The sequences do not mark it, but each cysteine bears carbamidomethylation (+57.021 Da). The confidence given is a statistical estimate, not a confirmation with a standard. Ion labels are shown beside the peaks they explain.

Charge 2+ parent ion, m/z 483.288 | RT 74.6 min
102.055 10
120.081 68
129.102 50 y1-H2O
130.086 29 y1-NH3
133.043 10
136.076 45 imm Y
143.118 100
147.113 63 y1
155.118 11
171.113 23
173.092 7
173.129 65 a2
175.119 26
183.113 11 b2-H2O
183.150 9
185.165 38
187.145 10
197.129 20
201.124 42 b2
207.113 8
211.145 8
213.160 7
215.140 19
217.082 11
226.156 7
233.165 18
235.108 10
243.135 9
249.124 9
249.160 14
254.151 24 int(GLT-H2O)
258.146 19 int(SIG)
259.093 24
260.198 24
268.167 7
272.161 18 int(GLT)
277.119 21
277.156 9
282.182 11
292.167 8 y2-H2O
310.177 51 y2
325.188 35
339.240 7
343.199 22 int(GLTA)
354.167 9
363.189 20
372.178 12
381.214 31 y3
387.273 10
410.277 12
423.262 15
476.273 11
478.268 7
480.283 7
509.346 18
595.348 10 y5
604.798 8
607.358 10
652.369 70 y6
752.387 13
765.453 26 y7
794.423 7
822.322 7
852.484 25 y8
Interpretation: LSIGLTAYK 50%; or ISIGLTAYK 50%
I/L variants: identical fragment masses.

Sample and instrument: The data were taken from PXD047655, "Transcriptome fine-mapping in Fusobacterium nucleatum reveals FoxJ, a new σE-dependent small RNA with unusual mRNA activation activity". The sample was obtained from Fusobacterium nucleatum subsp. nucleatum ATCC 23726. Conditions of this sample: strain: ATCC 23726; material: cells; genome: NZ_CP028109.1. Cleaved with trypsin. The spectra come from Orbitrap Fusion, and fragmentation was by HCD.